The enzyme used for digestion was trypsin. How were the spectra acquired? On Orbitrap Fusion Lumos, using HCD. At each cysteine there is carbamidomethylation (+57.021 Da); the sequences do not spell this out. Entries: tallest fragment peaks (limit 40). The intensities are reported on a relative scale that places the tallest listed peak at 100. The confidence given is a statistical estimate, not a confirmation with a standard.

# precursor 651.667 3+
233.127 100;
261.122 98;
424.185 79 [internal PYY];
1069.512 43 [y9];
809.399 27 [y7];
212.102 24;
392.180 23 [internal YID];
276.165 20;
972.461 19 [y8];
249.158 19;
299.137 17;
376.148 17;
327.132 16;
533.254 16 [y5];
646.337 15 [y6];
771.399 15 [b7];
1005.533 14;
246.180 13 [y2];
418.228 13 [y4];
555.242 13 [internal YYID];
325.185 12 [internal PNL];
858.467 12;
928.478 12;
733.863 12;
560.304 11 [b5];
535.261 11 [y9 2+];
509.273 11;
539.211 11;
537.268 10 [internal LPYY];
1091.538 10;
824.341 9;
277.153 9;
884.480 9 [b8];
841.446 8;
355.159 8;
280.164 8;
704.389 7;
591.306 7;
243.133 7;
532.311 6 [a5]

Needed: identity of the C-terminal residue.
The residue is lysine (K).

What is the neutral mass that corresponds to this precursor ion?
1951.979 Da [(m/z − 1.00728) × 3].

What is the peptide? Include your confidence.
- LGLEFPNLPYYIDGDVK	99%

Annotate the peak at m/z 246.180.
m/z 246.180 is labelled y2, which refers to the last 2 residues (VK), charge 1+.